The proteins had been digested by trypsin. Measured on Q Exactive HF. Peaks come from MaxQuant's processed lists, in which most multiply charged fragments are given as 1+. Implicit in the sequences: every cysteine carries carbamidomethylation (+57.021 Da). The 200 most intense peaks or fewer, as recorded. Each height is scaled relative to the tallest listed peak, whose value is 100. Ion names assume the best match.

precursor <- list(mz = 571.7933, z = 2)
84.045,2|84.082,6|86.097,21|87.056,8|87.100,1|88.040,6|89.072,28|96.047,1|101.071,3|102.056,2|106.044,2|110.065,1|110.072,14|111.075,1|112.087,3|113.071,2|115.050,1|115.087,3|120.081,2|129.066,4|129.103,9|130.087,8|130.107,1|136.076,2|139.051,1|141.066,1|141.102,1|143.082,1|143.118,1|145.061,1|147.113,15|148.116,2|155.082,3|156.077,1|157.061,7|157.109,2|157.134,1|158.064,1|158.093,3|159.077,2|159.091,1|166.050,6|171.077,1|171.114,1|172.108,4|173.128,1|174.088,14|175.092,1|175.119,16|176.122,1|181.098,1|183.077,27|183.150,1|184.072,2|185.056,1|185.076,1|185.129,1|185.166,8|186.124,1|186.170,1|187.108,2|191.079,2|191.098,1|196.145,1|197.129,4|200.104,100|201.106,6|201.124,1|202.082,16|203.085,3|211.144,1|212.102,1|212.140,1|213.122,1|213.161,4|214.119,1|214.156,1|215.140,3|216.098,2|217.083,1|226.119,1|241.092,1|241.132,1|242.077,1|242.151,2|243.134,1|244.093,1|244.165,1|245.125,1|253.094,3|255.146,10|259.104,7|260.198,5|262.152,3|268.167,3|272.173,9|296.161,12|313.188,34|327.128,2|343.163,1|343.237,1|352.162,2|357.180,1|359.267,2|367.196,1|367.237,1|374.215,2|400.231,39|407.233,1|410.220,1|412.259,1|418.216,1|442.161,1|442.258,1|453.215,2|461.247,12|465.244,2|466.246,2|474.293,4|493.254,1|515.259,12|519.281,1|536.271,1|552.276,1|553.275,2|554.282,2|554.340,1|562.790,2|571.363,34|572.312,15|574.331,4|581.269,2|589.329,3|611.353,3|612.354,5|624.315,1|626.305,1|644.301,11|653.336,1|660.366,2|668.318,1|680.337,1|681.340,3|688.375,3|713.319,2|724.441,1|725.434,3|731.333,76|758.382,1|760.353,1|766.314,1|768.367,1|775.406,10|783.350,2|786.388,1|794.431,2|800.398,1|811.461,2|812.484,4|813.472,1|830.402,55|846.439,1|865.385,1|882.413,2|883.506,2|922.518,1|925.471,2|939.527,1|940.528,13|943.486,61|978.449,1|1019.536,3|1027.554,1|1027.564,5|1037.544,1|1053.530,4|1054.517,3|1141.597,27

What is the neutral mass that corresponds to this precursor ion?
1141.572 Da, which is the difference m/z − 1.00728 multiplied by 2.

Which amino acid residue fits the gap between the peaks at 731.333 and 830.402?
The step is 99.069; valine (V) has residue mass 99.068 and matches it.

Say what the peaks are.
y1 = 175.119 | y2 = 272.173 | y4 = 400.231 | y5 = 515.259 | y6 = 644.301 | y7 = 731.333 | y8 = 830.402 | y9 = 943.486 | b2 = 200.104 | b3 = 313.188 | b4 = 412.259 | y1-H2O = 157.109 | y1-NH3 = 158.093 | y2-NH3 = 255.146 | y7-H2O = 713.319 | y9-H2O = 925.471 | y10-H2O = 1053.530 | y10-NH3 = 1054.517 | b2-NH3 = 183.077 | b3-NH3 = 296.161 | b8-NH3 = 783.350 | a2 = 172.108 | p-H2O^2 = 562.790 | GA internal = 129.066 | LV-CO internal = 185.166 | VS internal = 187.108 | LV internal = 213.161 | QL-CO internal = 214.156 | SE internal = 217.083 | GAP internal = 226.119 | QL internal = 242.151 | DGA internal = 244.093 | imm. E-H2O = 84.045 | imm. L/I = 86.097 | imm. D = 88.040 | imm. Q = 101.071 | imm. E = 102.056 | imm. R-NH3 = 112.087 | imm. L/I M+1 = 87.100 | y1 M+1 = 176.122 | LV-CO internal M+1 = 186.170 | b2 M+1 = 201.106

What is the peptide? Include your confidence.
AQLVSEDGAPR
ID confidence: firm
Other possibilities: none in contention